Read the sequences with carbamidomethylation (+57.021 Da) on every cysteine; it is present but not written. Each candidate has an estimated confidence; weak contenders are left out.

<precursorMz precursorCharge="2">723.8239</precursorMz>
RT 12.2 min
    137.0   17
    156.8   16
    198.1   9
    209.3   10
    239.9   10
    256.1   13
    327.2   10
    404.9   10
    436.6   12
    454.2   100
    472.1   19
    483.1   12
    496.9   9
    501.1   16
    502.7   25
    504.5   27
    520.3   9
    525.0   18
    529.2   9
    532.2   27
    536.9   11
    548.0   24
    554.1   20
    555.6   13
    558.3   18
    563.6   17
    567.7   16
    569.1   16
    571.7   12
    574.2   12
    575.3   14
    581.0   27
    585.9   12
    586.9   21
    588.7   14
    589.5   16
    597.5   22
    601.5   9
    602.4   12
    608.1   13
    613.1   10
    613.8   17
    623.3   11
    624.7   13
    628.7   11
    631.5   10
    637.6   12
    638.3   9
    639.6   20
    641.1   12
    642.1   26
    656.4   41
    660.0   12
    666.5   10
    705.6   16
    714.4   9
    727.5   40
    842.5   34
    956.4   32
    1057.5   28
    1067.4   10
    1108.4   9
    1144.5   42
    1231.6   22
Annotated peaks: y4 454.2 | y11 1144.5 | y6 656.4 | y7 727.5 | y8 842.5 | y9 956.4 | y10 1057.5 | y12 1231.6 | y2 256.1 | y13^2 660.0 | b3-H2O 198.1
Possible peptides:
- GASSSTNDASDPTTK[Label:13C(6)15N(2)]	0.99
Modifications: a heavy SILAC label on K15; Chemical formula: C49[13C]6H91N15[15N]2O28; Theoretical neutral mass: 1445.6361 Da; Measured neutral mass: 1445.633 Da; Stretches of unproven order: G1-A2, S10-D11, P12-T13, T14-K15

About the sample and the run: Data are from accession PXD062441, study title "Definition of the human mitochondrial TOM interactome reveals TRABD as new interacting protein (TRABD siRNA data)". The sample was sourced from Homo sapiens. Proteins were digested with trypsin. The fragmentation method was HCD, and the measurements were made on Orbitrap Ascend. Expect fragment mass errors of up to 0.5 m/z.